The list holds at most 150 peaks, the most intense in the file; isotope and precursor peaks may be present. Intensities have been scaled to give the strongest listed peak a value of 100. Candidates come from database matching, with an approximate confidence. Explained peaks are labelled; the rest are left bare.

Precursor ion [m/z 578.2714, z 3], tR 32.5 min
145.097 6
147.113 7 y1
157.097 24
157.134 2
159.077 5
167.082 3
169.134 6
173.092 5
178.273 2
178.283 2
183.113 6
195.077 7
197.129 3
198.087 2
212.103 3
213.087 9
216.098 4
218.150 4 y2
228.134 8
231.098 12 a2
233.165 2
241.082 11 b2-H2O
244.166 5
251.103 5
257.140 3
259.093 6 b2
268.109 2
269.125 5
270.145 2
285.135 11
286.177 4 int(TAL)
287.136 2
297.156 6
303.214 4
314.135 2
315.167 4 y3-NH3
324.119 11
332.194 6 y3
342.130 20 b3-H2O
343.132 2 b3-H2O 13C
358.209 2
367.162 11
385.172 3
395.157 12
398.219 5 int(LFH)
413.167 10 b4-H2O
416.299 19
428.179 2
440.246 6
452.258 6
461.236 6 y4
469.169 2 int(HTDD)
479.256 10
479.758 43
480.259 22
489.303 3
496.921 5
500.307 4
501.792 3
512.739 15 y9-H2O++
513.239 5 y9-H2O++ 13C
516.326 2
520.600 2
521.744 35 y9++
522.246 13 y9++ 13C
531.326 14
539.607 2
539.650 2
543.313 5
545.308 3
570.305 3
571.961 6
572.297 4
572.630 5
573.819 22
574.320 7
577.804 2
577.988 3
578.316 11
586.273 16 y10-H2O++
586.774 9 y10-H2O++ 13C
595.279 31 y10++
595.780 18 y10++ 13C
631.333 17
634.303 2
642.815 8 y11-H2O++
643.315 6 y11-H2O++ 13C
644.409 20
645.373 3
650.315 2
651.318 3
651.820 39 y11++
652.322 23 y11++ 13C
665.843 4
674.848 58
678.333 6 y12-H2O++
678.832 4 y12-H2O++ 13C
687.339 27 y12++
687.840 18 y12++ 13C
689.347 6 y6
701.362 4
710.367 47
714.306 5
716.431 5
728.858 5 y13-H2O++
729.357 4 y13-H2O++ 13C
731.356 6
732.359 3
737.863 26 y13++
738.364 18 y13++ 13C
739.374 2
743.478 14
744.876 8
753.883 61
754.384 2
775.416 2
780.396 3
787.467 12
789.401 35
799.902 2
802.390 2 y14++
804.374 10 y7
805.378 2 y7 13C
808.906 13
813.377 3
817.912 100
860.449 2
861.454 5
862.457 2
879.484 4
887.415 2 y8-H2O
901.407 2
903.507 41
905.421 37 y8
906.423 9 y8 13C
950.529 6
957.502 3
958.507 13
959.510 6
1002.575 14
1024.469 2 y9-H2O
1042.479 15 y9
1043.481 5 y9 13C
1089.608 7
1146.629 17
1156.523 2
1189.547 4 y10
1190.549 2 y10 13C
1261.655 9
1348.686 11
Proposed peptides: {"EETALFHTDDIENAK": "confident, 99%"}
Modifications: none; Chemical formula: C74H113N19O29; Intensity explained: 35%; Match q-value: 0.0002; Order not shown by the fragments: D10-I11
Probable co-eluting peptide: VGASASDGSVC(cam)VLDLRK, 3+, precursor 578.63. Ions: b2 157.097, b3 228.134, y2 303.214, y3 416.299, y4 531.326, y5 644.409, y6 743.478, y7 903.507, y8 1002.575, y9 1089.608, y10 1146.629, y11 1261.655, y12 1348.686

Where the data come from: The study covers Homo sapiens and Mus musculus. Experimental condition: genotype: JMJD5 catalytically dead mutant. Proteins were digested with trypsin. Acquired on Orbitrap Fusion Lumos with HCD.